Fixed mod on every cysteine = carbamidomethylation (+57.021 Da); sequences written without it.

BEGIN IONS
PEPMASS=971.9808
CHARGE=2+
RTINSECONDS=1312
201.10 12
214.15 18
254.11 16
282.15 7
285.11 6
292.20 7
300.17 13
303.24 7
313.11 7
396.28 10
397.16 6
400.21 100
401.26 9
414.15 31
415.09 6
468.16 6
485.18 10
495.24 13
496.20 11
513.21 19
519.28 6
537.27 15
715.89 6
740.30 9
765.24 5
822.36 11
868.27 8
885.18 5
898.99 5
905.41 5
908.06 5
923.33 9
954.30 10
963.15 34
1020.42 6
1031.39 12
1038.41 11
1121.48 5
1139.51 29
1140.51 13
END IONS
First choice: EAVNVYKTDEQEHPGVK
How sure: 99%
Modifications: none
Elemental formula: C84H131N23O30
Error: +2.0 ppm
Cleavages seen: 10 of 16
Protein match: Sulfate adenylyltransferase (sat, O34764)
Taxon: Bacillus subtilis
Measured neutral mass: 1941.947 Da
Order taken from the database: E1-A2, Y6-K7, E10-E12, G15-K17
Annotation: y_4 (400.21); precursor-18^2 (963.15); b_4 (414.15); y_10 (1139.51); b_5 (513.21); y_5 (537.27); b_5-18 (495.24); b_3 (300.17); y_10 13C (1140.51); b_2 (201.10); y_14^2 (822.36); y_9 (1038.41); a_5 (485.18); b_4-18 (396.28); y_4 13C (401.26); y_8 (923.33); y_3 (303.24); b_3-18 (282.15); y_3-18 (285.11); y_12^2 (715.89); y_5-18 (519.28); b_4 13C (415.09); y_13^2 (765.24)

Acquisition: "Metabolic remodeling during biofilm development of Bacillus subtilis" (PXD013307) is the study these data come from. In terms of species, the sample is from Bacillus subtilis subsp. subtilis NCIB 3610 = ATCC 6051 = DSM 10. Conditions of this sample: strain: NCIB 3610; material: pellicle biofilm cells; time: 28 h. Cleavage enzyme: trypsin. Fragmentation was carried out by HCD. Fragment m/z values are accurate only to about 0.5.